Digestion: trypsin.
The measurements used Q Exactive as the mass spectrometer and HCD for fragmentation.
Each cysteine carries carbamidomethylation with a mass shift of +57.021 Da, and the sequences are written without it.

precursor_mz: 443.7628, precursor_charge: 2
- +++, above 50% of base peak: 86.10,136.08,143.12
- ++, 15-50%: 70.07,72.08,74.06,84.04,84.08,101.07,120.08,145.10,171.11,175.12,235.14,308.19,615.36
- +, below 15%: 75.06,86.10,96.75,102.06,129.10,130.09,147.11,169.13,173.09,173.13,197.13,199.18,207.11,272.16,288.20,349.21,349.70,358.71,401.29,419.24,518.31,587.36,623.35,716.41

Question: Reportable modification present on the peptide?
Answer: Nope.

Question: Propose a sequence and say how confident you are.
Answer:
1. GITPVMLR	0.99

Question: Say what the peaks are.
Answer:
Imm-P 70.07
Imm-V 72.08
Imm-T 74.06
Imm-L/I 86.10
a2 143.12
internal-PV-CO 169.13
b2 171.11
y1 175.12
internal-PV 197.13
b3 272.16
y2 288.20
y5++ 308.19
y6-H2O++ 349.70
y6++ 358.71
y3 419.24
y4 518.31
y5 615.36
y6 716.41

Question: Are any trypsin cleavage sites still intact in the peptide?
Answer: The peptide contains none.

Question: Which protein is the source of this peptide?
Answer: Mitochondrial carnitine/acylcarnitine carrier protein (TRIADDRAFT_25969, B3RXX6, Trichoplax adhaerens), residues 264 to 271.